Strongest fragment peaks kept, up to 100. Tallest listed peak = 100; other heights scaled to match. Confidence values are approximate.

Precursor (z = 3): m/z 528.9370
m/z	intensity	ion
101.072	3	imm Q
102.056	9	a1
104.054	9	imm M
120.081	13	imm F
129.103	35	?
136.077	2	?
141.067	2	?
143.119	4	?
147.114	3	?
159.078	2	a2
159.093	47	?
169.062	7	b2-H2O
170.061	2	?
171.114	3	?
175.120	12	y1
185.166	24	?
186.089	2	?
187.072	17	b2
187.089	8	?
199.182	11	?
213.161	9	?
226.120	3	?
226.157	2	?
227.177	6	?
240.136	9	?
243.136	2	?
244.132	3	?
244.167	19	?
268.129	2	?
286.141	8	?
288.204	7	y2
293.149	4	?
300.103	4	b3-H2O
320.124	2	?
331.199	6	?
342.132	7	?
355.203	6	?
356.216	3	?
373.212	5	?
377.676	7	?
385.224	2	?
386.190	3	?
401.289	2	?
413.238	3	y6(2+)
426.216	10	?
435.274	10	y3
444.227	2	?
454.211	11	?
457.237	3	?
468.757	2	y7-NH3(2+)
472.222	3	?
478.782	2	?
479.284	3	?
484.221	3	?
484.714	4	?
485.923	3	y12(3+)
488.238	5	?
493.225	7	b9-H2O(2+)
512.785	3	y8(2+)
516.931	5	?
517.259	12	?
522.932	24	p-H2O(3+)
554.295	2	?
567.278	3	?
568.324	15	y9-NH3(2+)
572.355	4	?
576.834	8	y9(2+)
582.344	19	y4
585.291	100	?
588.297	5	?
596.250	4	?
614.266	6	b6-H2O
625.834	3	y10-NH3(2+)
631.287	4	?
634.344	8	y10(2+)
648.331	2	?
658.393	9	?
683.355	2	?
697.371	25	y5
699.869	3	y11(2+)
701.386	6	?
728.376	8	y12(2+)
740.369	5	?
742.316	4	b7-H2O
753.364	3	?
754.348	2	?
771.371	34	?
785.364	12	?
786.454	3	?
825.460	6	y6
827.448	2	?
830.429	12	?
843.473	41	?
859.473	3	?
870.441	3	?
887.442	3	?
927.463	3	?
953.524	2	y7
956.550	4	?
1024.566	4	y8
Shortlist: {"EGMDKAQKDFFLR": "99%"}
PTMs: none
Molecular formula: C70H109N19O21S
Error: +7.9 ppm
Explained intensity: 30%
Neutral mass: 1583.789 Da
Residues the ladder does not order: none
Probable co-eluting peptide: EGVWPDEPK, 2+, precursor 528.76. Ions: 147.114 (y1), 244.167 (y2), 286.141 (b3), 373.212 (y3), 472.222 (b4), 488.238 (y4), 585.291 (y5), 771.371 (y6), 870.441 (y7), 927.463 (y8)

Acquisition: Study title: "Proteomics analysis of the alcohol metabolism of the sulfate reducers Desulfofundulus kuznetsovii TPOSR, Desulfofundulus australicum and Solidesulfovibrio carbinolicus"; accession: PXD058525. Sample conditions: material: cells; genotype: wild type; treatment: electron donor: methanol; dose: 20 mM; medium: sulfate basal medium with cobalt and vitamin B12; time: mid-exponential phase. The protease here was trypsin. Spectra were acquired by HCD fragmentation; the instrument was Orbitrap Exploris 480.